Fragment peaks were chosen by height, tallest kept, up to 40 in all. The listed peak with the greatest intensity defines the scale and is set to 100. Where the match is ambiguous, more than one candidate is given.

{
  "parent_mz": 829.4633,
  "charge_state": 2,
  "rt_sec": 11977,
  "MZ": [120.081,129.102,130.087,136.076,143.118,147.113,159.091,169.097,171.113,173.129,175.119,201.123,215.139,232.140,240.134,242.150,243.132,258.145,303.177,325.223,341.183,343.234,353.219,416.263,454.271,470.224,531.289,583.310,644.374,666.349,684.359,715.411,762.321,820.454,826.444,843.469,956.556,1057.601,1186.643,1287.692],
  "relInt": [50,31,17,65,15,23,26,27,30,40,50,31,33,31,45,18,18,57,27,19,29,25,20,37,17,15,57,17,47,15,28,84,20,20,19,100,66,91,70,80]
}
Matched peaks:
y1 175.119
y2 232.140
y3 303.177
y4 416.263
y5 531.289
y6 644.374
y7 715.411
y8 843.469
y9 956.556
y10 1057.601
y11 1186.643
y12 1287.692
b2 171.113
b3 258.145
y8-17 826.444
b3-18 240.134
b4-18 353.219
b5-18 454.271
b6-18 583.310
b7-18 684.359
a2 143.118
parent-18(2+) 820.454
int. SL-28 173.129
int. SL 201.123
int. LT 215.139
int. LQ 242.150
Best hit: IGSLTETLQAIDLAGR
Confidence in the match: 99%
Precursor error: +4.5 ppm; Explained intensity: 75%; Bonds covered: 14 of 15; Termini: one end was not made by the enzyme

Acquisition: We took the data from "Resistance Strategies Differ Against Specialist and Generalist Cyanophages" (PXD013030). Sample details: organism: Synechococcus; treatment: cyanophage infection. The proteins had been digested by trypsin. The instrument was Q Exactive, and the fragmentation method was HCD.